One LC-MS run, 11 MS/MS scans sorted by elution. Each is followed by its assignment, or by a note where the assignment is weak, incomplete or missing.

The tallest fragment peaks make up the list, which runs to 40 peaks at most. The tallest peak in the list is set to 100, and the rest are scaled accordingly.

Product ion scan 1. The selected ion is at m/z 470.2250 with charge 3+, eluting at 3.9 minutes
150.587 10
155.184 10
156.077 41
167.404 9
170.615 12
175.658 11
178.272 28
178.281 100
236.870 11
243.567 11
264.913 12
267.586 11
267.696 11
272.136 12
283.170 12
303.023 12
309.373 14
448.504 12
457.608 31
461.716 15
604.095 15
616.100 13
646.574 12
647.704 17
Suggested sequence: unidentified

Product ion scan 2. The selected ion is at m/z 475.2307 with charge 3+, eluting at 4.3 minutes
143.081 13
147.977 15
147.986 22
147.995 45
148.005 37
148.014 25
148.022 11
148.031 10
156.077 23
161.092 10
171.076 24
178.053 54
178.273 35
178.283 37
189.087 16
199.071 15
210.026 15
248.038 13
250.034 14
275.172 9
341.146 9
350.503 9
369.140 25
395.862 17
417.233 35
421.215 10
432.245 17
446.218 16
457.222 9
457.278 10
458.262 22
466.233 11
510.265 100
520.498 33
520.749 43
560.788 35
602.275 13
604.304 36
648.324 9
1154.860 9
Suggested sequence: ESSTADSEARSRK 90%
Peaks accounted for:
189.087,a2
199.071,b2-H2O
417.233,y7^2+
466.233,y8-NH3^2+
510.265,y9^2+
560.788,y10^2+
604.304,y11^2+

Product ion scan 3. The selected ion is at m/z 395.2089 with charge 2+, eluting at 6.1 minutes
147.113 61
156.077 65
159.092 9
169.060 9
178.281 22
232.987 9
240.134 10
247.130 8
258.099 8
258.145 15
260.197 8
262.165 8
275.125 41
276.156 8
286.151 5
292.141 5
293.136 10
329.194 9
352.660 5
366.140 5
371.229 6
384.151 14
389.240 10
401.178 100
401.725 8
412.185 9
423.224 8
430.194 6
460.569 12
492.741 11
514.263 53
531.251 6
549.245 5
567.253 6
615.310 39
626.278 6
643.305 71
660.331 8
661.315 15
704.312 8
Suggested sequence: no reliable match

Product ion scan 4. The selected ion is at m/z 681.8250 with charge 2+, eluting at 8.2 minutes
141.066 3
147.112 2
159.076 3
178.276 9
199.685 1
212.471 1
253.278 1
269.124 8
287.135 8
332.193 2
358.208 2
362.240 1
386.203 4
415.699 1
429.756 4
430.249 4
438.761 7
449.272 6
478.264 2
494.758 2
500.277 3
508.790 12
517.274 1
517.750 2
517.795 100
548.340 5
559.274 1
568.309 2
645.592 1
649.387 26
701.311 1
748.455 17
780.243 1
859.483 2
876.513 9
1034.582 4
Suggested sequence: no peptide assigned

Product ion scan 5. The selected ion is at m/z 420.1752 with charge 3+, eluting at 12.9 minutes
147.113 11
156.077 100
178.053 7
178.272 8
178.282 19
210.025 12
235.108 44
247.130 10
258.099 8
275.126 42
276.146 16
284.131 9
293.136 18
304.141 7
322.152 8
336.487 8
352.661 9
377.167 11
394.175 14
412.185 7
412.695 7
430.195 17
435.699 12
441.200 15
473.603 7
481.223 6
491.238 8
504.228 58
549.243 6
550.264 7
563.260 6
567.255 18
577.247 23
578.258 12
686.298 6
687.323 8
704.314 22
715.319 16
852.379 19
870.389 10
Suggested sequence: unknown

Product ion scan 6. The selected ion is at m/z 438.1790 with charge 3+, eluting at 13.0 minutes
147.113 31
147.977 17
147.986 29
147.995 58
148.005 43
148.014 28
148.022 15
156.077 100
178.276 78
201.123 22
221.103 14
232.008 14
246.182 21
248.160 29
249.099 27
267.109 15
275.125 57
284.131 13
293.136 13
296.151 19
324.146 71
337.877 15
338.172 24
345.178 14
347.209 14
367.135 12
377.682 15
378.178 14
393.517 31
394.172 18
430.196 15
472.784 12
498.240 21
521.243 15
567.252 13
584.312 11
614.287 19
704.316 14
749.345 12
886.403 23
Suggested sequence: no reliable match

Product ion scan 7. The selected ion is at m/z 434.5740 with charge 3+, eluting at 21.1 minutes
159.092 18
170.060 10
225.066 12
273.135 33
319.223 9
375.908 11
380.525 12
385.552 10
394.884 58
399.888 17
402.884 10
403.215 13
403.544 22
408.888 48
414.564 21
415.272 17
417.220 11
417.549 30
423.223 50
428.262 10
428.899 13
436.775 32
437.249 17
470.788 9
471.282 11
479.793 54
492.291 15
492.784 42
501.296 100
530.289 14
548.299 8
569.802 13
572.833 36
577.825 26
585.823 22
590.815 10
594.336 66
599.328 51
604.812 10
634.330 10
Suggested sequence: unidentified

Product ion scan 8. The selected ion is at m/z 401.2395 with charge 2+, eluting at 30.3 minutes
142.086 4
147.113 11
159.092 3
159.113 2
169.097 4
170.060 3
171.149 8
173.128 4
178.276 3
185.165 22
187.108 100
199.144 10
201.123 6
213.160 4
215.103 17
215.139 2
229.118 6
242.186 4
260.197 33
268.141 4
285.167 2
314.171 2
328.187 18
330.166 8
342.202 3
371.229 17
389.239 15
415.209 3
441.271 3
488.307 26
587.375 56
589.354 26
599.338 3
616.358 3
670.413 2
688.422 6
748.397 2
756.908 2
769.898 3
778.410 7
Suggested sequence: DVVVELK 80%
Peaks accounted for:
147.113,y1
171.149,int. VV-CO
187.108,a2
199.144,int. VV
201.123,int. VE-CO
215.103,b2
229.118,int. VE
242.186,y2-H2O
260.197,y2
314.171,b3
328.187,int. VVE
342.202,int. VEL
371.229,y3-H2O
389.239,y3
441.271,int. VVEL
488.307,y4
587.375,y5

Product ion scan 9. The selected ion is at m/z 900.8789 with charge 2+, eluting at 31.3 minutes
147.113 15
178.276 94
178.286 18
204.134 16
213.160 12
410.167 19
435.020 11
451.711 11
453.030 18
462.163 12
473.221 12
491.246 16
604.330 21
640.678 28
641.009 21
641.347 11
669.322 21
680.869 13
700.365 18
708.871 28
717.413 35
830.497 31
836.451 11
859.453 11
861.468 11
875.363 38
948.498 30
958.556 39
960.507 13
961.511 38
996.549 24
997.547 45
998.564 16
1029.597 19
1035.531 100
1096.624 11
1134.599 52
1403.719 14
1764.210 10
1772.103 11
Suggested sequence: unidentified

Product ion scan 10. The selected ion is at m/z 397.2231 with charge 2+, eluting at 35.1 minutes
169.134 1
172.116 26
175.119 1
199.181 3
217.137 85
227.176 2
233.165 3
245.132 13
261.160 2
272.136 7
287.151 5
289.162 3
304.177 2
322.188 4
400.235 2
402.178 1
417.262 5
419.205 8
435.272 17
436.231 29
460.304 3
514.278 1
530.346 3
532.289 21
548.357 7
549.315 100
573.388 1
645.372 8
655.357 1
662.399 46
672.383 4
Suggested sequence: not identified

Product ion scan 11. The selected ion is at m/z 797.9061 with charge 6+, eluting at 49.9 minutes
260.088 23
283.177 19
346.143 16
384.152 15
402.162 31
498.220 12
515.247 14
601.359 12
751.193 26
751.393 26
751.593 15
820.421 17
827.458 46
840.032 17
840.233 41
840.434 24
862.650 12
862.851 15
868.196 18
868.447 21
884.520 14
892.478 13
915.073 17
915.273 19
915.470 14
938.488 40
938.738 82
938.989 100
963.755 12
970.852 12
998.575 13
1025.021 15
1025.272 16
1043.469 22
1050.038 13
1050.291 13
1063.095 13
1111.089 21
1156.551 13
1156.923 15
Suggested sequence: none found

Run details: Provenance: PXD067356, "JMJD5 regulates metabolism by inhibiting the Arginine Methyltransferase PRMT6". Organisms in this study: Homo sapiens and Mus musculus. Recorded for this sample: genotype: JMJD5 catalytically dead mutant. The proteins had been digested by trypsin. Precursors were fragmented using HCD; instrument: Orbitrap Fusion Lumos.